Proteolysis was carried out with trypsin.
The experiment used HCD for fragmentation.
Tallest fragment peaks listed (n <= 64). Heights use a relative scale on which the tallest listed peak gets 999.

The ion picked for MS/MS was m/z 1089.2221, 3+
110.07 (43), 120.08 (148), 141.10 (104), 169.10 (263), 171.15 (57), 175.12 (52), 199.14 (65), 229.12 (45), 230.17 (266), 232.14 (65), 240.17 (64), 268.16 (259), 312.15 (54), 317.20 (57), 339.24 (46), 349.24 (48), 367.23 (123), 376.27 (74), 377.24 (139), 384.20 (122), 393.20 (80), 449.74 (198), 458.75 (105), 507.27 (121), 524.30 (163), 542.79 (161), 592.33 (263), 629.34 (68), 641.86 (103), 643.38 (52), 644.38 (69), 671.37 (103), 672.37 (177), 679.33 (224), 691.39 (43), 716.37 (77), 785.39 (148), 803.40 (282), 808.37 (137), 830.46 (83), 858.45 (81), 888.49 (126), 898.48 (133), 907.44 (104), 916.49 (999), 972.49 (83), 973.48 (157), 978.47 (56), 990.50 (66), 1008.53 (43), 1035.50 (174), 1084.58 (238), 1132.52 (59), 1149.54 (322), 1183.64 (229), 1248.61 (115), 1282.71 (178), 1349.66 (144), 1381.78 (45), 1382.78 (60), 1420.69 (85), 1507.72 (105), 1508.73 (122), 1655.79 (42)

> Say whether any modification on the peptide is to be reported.
Yes, this peptide carries a TMT 6/10/11-plex tag on the N-terminus.

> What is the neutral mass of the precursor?
Take the m/z, subtract 1.00728, multiply what remains by 3, and you get 3264.644 Da.

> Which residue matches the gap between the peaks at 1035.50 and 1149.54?
The gap equals 114.04 and corresponds to asparagine (N), which has a residue mass of 114.04.

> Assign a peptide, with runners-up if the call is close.
[TMT6plex]-SPSQSSLPAVVVETFSATVNGAVEGSTTTGR
How sure: 99%
Close rivals: none

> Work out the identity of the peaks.
120.08,imm F
141.10,internal-PA-CO
169.10,internal-PA
171.15,internal-VV-CO
175.12,y1
199.14,internal-VV
229.12,internal-VE
230.17,whole tag
232.14,y2
268.16,internal-PAV
317.20,b1
367.23,internal-PAVV
629.34,b4
679.33,y7
716.37,b5
785.39,b6-H2O
803.40,b6
808.37,y8
888.49,a7
898.48,b7-H2O
907.44,y9
916.49,b7
978.47,y10
1035.50,y11
1084.58,b9
1132.52,y12-NH3
1149.54,y12
1183.64,b10
1248.61,y13
1282.71,b11
1349.66,y14
1381.78,b12
1382.78,b12 isotope
1420.69,y15
1507.72,y16
1508.73,y16 isotope

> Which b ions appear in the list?
b1, b4, b5, b6, b7, b9, b10, b11 and b12.